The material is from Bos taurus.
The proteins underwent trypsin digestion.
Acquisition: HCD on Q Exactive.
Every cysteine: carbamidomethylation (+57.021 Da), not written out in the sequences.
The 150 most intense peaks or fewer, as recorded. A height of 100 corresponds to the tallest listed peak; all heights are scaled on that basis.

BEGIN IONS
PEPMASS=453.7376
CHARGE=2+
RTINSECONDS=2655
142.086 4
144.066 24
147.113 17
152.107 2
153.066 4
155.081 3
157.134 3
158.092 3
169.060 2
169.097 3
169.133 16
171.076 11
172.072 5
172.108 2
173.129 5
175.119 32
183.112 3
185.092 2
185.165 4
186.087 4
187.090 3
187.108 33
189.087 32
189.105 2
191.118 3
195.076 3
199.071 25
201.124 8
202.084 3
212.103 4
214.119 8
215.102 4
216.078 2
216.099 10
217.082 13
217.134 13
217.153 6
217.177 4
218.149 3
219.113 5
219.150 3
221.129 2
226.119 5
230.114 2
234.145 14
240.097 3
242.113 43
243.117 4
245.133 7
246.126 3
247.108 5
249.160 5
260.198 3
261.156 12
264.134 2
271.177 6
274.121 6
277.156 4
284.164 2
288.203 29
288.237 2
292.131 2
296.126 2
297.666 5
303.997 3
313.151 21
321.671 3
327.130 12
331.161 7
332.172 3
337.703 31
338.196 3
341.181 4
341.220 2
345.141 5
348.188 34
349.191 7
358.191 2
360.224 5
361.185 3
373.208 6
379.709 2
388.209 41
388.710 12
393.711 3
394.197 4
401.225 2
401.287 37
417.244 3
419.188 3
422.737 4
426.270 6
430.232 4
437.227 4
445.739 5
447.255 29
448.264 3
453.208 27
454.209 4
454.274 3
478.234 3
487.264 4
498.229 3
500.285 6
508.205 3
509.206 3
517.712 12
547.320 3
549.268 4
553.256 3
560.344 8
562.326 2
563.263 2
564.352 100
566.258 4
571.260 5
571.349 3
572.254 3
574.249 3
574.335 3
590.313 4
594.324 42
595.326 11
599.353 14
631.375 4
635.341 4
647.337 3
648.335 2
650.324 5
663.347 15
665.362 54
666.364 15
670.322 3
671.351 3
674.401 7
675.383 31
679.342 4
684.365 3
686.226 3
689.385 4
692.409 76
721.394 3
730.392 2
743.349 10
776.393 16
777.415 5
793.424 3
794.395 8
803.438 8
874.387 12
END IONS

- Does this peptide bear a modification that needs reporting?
  Yep: acetylation on the N-terminus.

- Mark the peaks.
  {"147.113": "y1", "214.119": "a2", "234.145": "y2", "242.113": "b2", "243.117": "b2 isotope", "296.126": "b3-NH3", "297.666": "y5^2", "313.151": "b3", "331.161": "y3-NH3", "348.188": "y3", "349.191": "y3 isotope", "361.185": "int. FVN", "388.209": "y7-H2O^2", "388.710": "y7-H2O^2 isotope", "430.232": "y4-NH3", "447.255": "y4", "594.324": "y5", "595.326": "y5 isotope", "665.362": "y6", "666.364": "y6 isotope", "776.393": "y7-NH3", "793.424": "y7"}

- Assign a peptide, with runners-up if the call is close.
  - (+42.01)-AQAFVNSK: near certain, 99%

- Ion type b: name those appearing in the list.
  b2 and b3.